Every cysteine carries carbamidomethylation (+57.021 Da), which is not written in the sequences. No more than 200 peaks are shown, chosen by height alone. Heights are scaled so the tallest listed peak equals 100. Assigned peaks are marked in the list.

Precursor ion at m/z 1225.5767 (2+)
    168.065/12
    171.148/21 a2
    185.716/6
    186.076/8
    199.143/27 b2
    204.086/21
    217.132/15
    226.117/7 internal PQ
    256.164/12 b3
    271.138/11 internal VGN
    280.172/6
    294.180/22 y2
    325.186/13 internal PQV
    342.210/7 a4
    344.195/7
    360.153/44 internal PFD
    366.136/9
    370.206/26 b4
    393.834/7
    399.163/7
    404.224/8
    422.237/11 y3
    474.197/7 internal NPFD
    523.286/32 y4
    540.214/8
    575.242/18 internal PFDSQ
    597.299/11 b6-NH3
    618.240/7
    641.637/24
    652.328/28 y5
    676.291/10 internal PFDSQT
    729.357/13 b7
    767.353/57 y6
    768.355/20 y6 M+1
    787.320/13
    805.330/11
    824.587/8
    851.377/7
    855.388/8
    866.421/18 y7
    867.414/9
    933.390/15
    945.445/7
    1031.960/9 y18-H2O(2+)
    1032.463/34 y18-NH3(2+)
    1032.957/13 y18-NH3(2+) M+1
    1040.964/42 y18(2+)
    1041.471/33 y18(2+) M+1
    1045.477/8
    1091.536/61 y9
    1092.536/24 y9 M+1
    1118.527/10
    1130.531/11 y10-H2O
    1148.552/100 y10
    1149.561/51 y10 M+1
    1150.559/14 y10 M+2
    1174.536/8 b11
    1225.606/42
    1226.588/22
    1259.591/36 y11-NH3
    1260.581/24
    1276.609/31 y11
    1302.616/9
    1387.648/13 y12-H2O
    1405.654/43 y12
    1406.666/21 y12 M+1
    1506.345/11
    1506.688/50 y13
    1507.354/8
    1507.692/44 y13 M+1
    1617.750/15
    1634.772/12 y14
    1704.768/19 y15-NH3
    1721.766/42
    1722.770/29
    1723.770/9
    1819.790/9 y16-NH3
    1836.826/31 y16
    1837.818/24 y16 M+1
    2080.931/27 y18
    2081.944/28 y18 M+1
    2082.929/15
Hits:
- VVGNPFDSQTEQGPQVDETQFK	secure, 99%
Monoisotopic mass: 2449.1397 Da; Share of listed intensity explained: 72%; Bond coverage: 17 of 21; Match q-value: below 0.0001; Neutral mass: 2449.139 Da

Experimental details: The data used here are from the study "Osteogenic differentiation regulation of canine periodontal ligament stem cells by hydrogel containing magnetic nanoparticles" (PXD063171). Source species: Canis lupus lupus. Experimental condition: material: periodontal ligament stem cells. The proteins had been digested by trypsin. Analysis was carried out on Q Exactive.